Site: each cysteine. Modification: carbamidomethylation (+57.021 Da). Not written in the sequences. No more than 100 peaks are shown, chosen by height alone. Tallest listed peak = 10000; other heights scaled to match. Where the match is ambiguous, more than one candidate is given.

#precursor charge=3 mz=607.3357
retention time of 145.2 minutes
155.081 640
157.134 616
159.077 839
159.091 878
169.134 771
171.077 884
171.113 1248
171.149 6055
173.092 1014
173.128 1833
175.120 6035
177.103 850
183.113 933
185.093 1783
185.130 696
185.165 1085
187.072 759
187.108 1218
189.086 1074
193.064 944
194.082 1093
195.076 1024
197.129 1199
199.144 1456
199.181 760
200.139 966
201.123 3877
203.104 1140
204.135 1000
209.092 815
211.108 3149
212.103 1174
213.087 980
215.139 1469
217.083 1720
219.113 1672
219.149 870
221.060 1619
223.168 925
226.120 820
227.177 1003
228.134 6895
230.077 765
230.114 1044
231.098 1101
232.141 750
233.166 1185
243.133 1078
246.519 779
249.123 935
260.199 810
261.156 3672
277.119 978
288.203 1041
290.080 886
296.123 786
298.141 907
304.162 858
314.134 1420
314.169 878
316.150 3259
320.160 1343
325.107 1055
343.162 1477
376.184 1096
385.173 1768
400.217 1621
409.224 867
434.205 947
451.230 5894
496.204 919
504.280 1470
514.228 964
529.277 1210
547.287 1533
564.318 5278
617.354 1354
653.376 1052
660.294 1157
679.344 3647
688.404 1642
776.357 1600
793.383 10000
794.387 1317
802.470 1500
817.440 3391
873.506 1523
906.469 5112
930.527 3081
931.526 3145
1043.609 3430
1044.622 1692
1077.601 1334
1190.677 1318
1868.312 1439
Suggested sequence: VQETTAFLLEALKDNK, probable
Modified residues: none; Theoretical neutral mass: 1818.9727 Da; Precursor error: +6.9 ppm; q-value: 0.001; Neutral mass: 1818.985 Da
Fragment assignments: 200.139 -> a2+; 211.108 -> b2-NH3+; 228.134 -> b2+; 261.156 -> y2+; 314.169 -> LEA internal; 320.160 -> TAF internal; 376.184 -> y3+; 400.217 -> y7-H2O++; 409.224 -> y7++; 504.280 -> y4+; 617.354 -> y5+; 688.404 -> y6+; 817.440 -> y7+; 930.527 -> y8+; 931.526 -> y8+ 13C; 1043.609 -> y9+; 1190.677 -> y10+

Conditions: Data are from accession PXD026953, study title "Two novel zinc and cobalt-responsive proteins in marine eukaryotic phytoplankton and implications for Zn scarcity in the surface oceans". The sample: organism: Thalassiosira pseudonana; strain: CCMP1335; material: whole cells; treatment: cobalt added (no zinc); time: log phase; medium: EDTA-buffered trace metal seawater medium. Enzyme used for proteolysis: trypsin. Tandem mass spectra were obtained on Q Exactive.